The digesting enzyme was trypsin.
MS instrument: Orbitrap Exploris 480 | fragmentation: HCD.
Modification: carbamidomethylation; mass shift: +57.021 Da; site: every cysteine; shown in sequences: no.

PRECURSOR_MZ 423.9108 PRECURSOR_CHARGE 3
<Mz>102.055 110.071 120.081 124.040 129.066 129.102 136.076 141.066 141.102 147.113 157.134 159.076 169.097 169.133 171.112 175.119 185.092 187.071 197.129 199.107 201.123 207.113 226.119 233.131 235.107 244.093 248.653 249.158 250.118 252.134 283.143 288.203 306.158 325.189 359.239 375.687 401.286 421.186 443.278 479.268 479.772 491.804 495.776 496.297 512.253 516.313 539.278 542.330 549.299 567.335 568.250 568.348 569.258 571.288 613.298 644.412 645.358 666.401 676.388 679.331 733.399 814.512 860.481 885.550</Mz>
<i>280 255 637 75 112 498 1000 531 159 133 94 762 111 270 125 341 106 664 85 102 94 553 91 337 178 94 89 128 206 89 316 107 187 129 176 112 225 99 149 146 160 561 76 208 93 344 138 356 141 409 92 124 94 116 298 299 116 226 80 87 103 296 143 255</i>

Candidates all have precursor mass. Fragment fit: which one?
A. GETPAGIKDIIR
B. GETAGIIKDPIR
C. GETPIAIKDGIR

A, namely GETPAGIKDIIR.

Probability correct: 99%
Ions assigned: 102.06 -> imm E, 159.08 -> a(2), 175.12 -> y(1), 187.07 -> b(2), 226.12 -> int PAG, 288.20 -> y(2), 401.29 -> y(3), 443.28 -> y(8)^2+, 491.80 -> y(9)^2+, 516.31 -> y(4), 542.33 -> y(10)^2+, 644.41 -> y(5), 814.51 -> y(7), 885.55 -> y(8)
Further peaks fit a co-eluting peptide: M(ox)IENVVAHLAR [z=3] - 359.24 -> y(3), 496.30 -> y(4), 567.34 -> y(5), 666.40 -> y(6)